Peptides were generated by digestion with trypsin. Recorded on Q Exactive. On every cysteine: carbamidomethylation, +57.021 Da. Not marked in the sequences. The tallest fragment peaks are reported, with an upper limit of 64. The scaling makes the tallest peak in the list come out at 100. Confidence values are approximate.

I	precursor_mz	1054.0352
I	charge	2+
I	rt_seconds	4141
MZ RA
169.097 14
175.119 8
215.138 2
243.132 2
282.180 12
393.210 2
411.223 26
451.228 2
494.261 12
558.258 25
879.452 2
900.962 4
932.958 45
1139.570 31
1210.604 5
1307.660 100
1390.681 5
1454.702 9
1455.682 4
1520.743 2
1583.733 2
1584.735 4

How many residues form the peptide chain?
18 residues long.

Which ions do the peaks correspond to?
175.119	y1
451.228	y3
879.452	y7
1139.570	y9
1210.604	y10
1307.660	y11
1454.702	y12
1583.733	y13
932.958	y16^2+
243.132	b2
411.223	b4
900.962	y16-CH4SO^2+
393.210	b4-H2O
215.138	a2
169.097	int(PA)
282.180	int(IPA)
558.258	int(PALEM(+15.99))

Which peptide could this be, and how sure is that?
1. EIPALEM(+15.99)PAPYTVLDEFR (0.90)

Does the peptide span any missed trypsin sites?
No site was missed.